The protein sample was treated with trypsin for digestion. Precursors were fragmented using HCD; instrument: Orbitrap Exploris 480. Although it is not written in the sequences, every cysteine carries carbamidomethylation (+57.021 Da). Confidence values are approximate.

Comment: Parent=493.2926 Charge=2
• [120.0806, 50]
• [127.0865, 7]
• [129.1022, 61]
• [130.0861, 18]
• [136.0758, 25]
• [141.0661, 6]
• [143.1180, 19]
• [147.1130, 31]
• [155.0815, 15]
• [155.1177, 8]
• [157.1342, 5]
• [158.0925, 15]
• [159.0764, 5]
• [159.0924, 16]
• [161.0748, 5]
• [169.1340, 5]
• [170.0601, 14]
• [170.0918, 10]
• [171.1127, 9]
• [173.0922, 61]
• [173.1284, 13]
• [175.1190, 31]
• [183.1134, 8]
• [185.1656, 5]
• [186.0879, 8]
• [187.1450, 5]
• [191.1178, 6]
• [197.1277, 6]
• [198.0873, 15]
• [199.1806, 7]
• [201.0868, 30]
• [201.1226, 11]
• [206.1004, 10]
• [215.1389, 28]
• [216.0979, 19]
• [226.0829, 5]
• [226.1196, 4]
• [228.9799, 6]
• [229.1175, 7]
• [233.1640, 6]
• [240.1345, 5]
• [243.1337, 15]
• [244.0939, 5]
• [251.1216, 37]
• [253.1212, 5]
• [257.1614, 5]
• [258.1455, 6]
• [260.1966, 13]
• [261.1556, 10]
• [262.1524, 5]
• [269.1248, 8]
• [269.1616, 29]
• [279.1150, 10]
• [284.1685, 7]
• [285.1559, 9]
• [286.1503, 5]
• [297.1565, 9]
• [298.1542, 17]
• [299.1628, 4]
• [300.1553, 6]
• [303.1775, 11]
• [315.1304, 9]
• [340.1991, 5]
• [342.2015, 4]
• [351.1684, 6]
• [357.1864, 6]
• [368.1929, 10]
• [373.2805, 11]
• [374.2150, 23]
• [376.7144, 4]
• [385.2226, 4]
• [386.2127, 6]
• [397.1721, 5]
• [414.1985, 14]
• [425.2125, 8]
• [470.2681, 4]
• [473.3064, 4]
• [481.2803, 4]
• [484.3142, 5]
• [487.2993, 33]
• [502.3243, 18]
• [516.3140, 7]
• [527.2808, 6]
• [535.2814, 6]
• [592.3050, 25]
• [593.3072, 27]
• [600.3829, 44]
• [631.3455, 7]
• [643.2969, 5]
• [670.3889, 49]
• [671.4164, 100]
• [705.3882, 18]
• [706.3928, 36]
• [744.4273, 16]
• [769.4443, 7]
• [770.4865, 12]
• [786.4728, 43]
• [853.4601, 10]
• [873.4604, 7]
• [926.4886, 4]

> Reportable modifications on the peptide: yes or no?
Nope.

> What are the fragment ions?
158.0925 y1-17 | 175.1190 y1 | 198.0873 b3-18 | 216.0979 b3 | 240.1345 GTV-18 internal | 258.1455 GTV internal | 286.1503 y3-17 | 297.1565 b4-18 | 303.1775 y3 | 357.1864 y4-17 | 368.1929 b5-18 | 374.2150 y4 | 470.2681 y5-17 | 481.2803 b6-18 | 487.2993 y5 | 600.3829 y6 | 671.4164 y7 | 770.4865 y8

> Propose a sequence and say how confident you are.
{"GGTVALLAGAR": 0.99}

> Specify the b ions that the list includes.
b3.

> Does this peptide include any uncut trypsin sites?
Missed sites: 0.

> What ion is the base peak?
The identity of the m/z 671.4164 peak is y7: the last 7 residues (ALLAGAR), charge 1+.

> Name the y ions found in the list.
y1, y3, y4, y5, y6, y7 and y8.